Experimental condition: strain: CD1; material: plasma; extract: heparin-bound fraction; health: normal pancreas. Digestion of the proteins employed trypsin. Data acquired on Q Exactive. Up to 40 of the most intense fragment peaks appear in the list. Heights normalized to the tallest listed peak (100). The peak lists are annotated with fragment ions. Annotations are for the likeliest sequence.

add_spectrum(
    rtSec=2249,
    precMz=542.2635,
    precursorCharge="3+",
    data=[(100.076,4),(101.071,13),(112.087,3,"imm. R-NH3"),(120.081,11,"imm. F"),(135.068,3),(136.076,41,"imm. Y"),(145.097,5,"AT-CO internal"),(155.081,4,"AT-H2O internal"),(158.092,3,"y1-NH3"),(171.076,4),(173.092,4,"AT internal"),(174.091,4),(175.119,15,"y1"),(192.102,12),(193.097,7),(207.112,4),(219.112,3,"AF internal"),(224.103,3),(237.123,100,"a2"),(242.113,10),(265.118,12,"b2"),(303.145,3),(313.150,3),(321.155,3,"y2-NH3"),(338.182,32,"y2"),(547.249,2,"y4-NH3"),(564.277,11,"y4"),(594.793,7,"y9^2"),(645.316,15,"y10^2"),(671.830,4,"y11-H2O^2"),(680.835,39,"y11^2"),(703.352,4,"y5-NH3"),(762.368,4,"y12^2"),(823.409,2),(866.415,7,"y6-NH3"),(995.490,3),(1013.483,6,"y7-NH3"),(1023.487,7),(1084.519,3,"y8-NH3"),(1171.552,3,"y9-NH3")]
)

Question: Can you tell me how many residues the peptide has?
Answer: 13 residues.

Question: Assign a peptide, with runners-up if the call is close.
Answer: TYATSAFYRPEYR
Match confidence: confident, 99%

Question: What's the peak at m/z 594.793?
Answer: What appears at m/z 594.793 is y9^2, namely the last 9 residues (SAFYRPEYR), charge 2+.